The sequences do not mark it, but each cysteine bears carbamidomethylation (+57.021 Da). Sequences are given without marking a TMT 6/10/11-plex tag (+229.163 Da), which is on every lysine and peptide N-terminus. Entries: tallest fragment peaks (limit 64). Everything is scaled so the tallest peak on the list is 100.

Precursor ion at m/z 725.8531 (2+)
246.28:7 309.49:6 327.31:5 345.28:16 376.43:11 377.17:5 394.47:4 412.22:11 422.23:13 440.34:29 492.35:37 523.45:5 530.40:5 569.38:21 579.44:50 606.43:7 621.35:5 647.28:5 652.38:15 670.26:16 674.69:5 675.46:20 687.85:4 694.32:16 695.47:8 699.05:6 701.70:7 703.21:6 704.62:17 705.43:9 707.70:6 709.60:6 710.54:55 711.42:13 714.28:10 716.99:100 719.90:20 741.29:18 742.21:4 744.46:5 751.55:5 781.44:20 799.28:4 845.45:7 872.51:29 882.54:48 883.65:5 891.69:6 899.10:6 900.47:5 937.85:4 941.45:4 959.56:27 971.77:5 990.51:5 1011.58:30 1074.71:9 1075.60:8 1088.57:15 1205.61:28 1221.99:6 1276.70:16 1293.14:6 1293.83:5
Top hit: FGQLGLNDEND
Certainty: 60%
Could also be: other - 40%
Precursor neutral mass: 1449.692 Da
Explained peaks: 492.35 [y(4)], 606.43 [y(5)], 675.46 [b(4)], 714.28 [b(5)-H2O], 716.99 [precursor-H2O²⁺], 845.45 [b(6)], 872.51 [y(8)-NH3], 941.45 [b(7)-H2O], 959.56 [b(7)], 1074.71 [b(8)]

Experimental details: Sampled organism(s): Mus musculus. The sample: strain: Diversity Outbred; material: heart; mixed in run: 10 mice of ages 6, 12 and 18 months, both sexes. Enzyme used for proteolysis: trypsin. Spectra were acquired by CID fragmentation; the instrument was Orbitrap Fusion. Low-resolution MS/MS; allow 0.5 m/z on fragment masses.